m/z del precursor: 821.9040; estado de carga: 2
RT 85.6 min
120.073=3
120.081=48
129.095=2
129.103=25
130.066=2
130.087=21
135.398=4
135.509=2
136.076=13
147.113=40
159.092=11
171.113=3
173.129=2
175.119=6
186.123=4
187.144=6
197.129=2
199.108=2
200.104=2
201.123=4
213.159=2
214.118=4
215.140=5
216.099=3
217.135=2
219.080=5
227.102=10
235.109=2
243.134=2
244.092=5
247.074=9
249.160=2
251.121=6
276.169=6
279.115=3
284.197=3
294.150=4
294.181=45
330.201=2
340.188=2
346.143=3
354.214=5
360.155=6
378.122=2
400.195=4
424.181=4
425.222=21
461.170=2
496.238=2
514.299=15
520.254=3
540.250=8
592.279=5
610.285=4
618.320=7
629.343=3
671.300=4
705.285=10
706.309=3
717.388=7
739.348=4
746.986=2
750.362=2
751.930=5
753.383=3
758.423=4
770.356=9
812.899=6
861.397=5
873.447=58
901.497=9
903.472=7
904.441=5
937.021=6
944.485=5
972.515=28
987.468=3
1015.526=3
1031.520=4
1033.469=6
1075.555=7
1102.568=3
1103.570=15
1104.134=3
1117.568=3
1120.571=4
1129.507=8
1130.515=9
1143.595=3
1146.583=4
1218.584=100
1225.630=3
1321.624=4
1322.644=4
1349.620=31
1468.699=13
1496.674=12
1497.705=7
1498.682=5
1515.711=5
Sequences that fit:
#1 [+42.0106]-TTLRPFDVMDMFK (very strong, 99%)
PTMs: acetylation on the N-terminus; Calculated monoisotopic mass: 1641.7895 Da; Mass error: +2.4 ppm; Bond coverage: 8 of 12; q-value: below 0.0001; Neutral mass: 1641.793 Da; Stretches of unproven order: T1-R4, P5-F6
Fragment ions: y1 +K (147.113); y2 +F (294.181); y3 +M (425.222); y4 +D (540.250); y6 +VM (770.356); y9 +PFD (1129.507); b4 (514.299); b6 +PF (758.423); b7 +D (873.447); b8 +V (972.515); b10 +MD (1218.584); b11 +M (1349.620); y1-H2O (129.103); y1-NH3 (130.087); y2-H2O (276.169); b2-H2O (227.102); b3-H2O (340.188); a3 (330.201); a11 (1321.624); p-H2O^2 (812.899); int. TL-CO (187.144); int. TL-H2O (197.129); int. TL (215.140); int. MD-CO (219.080); int. MD (247.074); int. MF-CO (251.121); int. MF (279.115); int. DVM (346.143); int. PFD (360.155); int. DVMD (461.170); immonium F (120.081); y9 13C (1130.515)
Further peaks fit a co-eluting peptide: GVDQLSLGNYSNLAQWVNTLDR (3+, m/z 821.75): y1 (175.119); y5 (618.320); y6 (717.388); y7 (903.472); y9 (1102.568)

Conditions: Proteolytic enzyme: trypsin. MS/MS fragmentation: HCD.